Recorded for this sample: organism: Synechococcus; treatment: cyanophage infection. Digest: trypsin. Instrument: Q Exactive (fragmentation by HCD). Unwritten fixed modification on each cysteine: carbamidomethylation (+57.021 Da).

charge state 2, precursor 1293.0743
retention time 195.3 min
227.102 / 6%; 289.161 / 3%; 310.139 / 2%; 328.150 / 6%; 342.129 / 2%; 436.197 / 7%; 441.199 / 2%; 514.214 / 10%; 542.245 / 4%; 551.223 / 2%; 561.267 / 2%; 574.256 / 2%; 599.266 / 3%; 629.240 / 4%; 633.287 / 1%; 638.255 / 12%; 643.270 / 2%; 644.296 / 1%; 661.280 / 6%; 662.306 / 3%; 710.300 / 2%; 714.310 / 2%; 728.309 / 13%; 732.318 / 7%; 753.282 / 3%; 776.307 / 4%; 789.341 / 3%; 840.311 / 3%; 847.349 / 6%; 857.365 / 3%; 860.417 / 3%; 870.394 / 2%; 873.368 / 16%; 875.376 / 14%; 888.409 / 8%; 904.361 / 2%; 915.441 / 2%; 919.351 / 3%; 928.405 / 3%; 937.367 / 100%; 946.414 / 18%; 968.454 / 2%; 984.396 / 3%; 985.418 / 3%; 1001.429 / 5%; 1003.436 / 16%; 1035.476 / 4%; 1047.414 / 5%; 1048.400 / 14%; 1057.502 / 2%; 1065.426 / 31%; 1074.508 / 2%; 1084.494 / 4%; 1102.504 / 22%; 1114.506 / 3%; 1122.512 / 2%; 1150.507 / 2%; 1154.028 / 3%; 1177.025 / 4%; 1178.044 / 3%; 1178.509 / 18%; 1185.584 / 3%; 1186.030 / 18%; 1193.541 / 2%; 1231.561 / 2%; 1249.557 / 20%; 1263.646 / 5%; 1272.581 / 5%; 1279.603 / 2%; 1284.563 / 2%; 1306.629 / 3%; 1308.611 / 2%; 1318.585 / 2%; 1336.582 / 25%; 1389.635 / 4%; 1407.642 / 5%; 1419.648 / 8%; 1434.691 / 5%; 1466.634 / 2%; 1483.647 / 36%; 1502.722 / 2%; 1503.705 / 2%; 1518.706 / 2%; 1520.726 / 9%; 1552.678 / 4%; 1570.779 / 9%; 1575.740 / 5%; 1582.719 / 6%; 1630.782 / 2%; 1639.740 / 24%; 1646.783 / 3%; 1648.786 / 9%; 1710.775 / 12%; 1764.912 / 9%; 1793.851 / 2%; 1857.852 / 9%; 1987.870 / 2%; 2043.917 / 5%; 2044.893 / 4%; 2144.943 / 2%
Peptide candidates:
#1 VDPETGEFAGVFSAIQPSDSDM(ox)GGR - 0.99
PTMs: oxidation on M22; Mass error: -1.8 ppm; Explained intensity: 76%; Cleavages seen: 18 of 24; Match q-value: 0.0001; Measured neutral mass: 2584.134 Da; Residues the ladder does not order: V1-D2, P3-E4, F12-A14, G23-R25
Ions assigned: 227.10 = int PE, 289.16 = y3, 310.14 = int PET-H2O, 328.15 = int PET, 342.13 = int DPE, 436.20 = y4, 441.20 = b4, 514.21 = int PETGE, 542.25 = b5, 551.22 = y5, 574.26 = y6-CH4SO, 599.27 = b6, 638.26 = y6, 661.28 = int PETGEF, 710.30 = b7-H2O, 728.31 = b7, 753.28 = y7, 840.31 = y8, 857.37 = b8-H2O, 873.37 = y9-CH4SO, 875.38 = b8, 919.35 = y9-H2O, 928.41 = b9-H2O, 937.37 = y9, 946.41 = b9, 985.42 = b10-H2O, 1001.43 = y10-CH4SO, 1003.44 = b10, 1047.41 = y10-H2O, 1048.40 = y10-NH3, 1065.43 = y10, 1074.51 = a11, 1084.49 = b11-H2O, 1102.50 = b11, 1114.51 = y11-CH4SO, 1154.03 = y23-CH4SO^2, 1177.03 = y23-H2O^2, 1178.51 = y11, 1186.03 = y23^2, 1231.56 = b12-H2O, 1272.58 = y13-CH4SO, 1284.56 = p-NH3^2, 1318.59 = b13-H2O, 1389.64 = b14-H2O, 1407.64 = b14, 1419.65 = y14-CH4SO, 1483.65 = y14, 1502.72 = b15-H2O, 1520.73 = b15, 1575.74 = y16-CH4SO, 1582.72 = y15, 1630.78 = b16-H2O, 1639.74 = y16, 1646.78 = y17-CH4SO, 1648.79 = b16, 1710.78 = y17, 1793.85 = y18-CH4SO, 1857.85 = y18, 2043.92 = y20, 2144.94 = y21